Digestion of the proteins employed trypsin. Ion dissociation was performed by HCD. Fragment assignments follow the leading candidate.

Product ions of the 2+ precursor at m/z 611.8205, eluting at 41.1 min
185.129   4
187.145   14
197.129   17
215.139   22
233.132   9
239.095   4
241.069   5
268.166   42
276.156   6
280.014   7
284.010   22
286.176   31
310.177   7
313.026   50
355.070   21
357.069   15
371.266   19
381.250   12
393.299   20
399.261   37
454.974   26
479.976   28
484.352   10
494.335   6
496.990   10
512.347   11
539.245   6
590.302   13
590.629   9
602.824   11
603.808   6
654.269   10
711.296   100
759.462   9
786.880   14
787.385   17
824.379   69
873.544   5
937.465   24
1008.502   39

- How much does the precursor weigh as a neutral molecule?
  First m/z − 1.00728, then × 2: 1221.626 Da.

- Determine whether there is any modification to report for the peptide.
  Yes. Present: deamidation on N7.

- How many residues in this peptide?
  11 amino acid residues.

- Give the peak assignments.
  int(AL) 185.129 | a2 187.145 | b2-H2O 197.129 | b2 215.139 | b3-H2O 268.166 | b3 286.176 | y2 310.177 | a4 371.266 | b4-H2O 381.250 | b4 399.261 | a5 484.352 | b5-H2O 494.335 | b5 512.347 | y4 539.245 | y5 654.269 | y6 711.296 | y7 824.379 | y8 937.465 | y9 1008.502

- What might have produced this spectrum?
  LTALLGN[+0.9840]DNYK (90%); else LTALLGNDN[+0.9840]YK (5%)
The fragments leave the site open.